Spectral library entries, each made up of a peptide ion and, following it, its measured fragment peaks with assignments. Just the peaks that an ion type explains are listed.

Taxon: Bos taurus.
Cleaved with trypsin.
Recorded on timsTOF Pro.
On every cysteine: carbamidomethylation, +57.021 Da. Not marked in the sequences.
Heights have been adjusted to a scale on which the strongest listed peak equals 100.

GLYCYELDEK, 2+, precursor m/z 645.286
276.159 5 y2
324.100 8 internal-YC
334.175 6 b3
391.176 15 y3
494.199 7 b4
504.260 10 y4
551.719 4 y8-NH3++
560.232 15 y8++
560.736 19 y8++ 13C
615.290 4 y5-H2O
633.305 30 y5
636.286 3 prec-H2O++
778.350 8 y6-H2O
796.364 100 y6
939.389 13 y7-NH3
956.395 95 y7
1119.461 49 y8
Reliability: 0.99

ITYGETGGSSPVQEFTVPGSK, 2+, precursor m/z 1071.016
350.135 2 internal-YGE
360.185 1 b3-H2O
370.206 1 y4-H2O
388.219 31 y4
405.177 2 internal-QEF
435.220 1 b4
564.267 2 b5
588.330 3 y6
647.310 1 b6-H2O
665.313 1 b6
717.401 1 y7-H2O
735.399 7 y7
779.353 3 b8
864.447 1 y8
866.381 5 b9
935.400 1 b10-H2O
992.503 2 y9
1062.522 3 prec-NH3++
1149.524 2 b12
1188.622 5 y11
1406.646 3 b14
1419.704 1 y14
1926.881 4 y19
2141.037 100 prec
Reliability: 0.99